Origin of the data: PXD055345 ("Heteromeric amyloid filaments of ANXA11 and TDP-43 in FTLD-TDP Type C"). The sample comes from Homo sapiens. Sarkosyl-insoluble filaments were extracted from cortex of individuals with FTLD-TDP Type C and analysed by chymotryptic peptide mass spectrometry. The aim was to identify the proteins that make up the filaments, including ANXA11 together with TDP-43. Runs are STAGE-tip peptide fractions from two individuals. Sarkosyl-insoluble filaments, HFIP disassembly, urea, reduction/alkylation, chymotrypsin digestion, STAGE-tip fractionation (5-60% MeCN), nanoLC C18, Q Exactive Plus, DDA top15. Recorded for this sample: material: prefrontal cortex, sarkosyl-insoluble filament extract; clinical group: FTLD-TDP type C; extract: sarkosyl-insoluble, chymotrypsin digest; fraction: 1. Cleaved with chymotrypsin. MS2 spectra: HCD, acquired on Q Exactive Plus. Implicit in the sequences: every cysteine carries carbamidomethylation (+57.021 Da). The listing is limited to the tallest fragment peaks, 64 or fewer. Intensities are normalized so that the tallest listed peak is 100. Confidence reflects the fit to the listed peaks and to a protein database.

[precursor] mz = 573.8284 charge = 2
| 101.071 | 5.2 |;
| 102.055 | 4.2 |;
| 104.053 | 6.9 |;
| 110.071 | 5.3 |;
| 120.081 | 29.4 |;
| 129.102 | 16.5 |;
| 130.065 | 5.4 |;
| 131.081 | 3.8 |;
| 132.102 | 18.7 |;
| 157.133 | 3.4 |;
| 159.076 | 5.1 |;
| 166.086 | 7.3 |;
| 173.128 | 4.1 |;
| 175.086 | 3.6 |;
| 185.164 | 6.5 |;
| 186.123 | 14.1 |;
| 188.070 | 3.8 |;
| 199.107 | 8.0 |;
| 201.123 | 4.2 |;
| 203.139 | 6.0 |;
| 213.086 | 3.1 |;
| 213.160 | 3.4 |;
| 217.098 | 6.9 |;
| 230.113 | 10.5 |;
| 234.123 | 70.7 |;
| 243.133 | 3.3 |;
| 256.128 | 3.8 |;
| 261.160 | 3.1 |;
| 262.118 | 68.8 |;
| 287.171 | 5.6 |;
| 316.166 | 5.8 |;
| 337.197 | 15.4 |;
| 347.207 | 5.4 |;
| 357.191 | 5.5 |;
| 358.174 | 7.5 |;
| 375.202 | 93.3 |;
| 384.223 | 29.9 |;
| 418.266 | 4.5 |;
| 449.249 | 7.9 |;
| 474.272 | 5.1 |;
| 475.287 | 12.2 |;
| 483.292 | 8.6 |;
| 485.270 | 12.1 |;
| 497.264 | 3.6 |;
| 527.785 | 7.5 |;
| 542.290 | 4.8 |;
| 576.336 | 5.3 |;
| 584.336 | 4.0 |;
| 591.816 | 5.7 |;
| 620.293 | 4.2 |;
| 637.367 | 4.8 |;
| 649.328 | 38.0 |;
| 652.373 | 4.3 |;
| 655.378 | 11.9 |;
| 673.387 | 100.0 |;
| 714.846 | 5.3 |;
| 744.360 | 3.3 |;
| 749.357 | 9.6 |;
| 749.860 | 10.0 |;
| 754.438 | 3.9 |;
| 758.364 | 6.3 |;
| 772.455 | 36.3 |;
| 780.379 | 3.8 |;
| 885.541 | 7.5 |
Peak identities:
y1 +L	132.102
y4 +KTG	418.266
y5 +G	475.287
y6 +T	576.336
y7 +P	673.387
y7^2	337.197
y8 +V	772.455
y9 +I	885.541
b2 +NF	262.118
b3 +I	375.202
b4 +V	474.272
y7-H2O	655.378
y8-H2O	754.438
b3-H2O	357.191
b3-NH3	358.174
a2	234.123
a3	347.207
internal TG-CO	131.081
internal TG	159.076
internal IV-CO	185.164
internal GK	186.123
internal PT	199.107
internal IV	213.160
internal PTG	256.128
internal FI	261.160
internal TGK	287.171
internal PTGK	384.223
internal PTGKT	485.270
internal PTGKTG	542.290
imm F	120.081
What it could be:
- NFIVPTGKTGL	99%
Modifications: none
Precursor mass error: -1.9 ppm
Share of listed intensity explained: 72%
Bond coverage: 7 of 10
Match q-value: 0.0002
Protein: Far upstream element-binding protein 1 (FUBP1, Q96AE4)
Position in protein: 380-390
Organism: Homo sapiens
Observed mass: 1145.642 Da